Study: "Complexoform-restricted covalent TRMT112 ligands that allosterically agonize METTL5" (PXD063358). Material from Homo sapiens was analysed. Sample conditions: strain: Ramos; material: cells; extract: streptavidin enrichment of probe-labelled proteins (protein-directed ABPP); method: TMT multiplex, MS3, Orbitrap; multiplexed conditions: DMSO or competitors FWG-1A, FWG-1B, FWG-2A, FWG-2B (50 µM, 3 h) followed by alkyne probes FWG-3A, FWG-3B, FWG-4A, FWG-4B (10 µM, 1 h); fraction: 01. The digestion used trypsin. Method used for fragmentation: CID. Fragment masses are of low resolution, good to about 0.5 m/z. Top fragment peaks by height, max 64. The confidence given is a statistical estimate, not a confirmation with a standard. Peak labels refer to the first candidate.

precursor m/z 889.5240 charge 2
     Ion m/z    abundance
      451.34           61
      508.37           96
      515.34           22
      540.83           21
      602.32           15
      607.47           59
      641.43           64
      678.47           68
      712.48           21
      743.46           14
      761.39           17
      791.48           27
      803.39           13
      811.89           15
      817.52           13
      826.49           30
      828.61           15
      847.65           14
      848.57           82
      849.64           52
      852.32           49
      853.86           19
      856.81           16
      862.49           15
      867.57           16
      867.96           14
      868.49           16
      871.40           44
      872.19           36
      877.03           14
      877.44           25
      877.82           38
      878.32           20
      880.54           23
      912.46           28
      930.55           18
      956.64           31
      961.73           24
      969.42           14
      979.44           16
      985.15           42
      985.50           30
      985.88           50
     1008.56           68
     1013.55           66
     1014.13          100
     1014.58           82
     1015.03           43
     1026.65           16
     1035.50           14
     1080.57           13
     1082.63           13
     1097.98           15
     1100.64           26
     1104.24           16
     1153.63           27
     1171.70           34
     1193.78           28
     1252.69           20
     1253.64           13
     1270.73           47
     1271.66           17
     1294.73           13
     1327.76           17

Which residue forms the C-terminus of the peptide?
The residue is lysine (K).

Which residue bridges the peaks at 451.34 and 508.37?
The match is glycine (G): gap 57.03, residue mass 57.02.

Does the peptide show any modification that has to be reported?
Yes. The peptide carries the following: carbamidomethylation on C4 and a TMTpro tag on K14.

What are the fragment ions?
- y1 +K[TMTpro], 451.34
- y2 +G, 508.37
- y3 +V, 607.47
- y4 +A, 678.47
- y5 +L, 791.48
- y6 +G, 848.57
- y7 +I, 961.73
- b7, 817.52
- b8 +I, 930.55
- b10 +GL, 1100.64
- b11 +A, 1171.70
- b12 +V, 1270.73
- b13 +G, 1327.76
- b8-H2O, 912.46
- b10-H2O, 1082.63
- b11-H2O, 1153.63
- b12-H2O, 1252.69
- precursor-H2O^2, 880.54
- y6 13C, 849.64
- b12-H2O 13C, 1253.64
- b12 13C, 1271.66

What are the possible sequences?
- TIEC[Carbamidomethyl]ISLIGLAVGK[TMTpro] - 0.99

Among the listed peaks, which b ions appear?
b7, b8, b10, b11, b12 and b13.

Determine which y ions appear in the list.
y1, y2, y3, y4, y5, y6 and y7.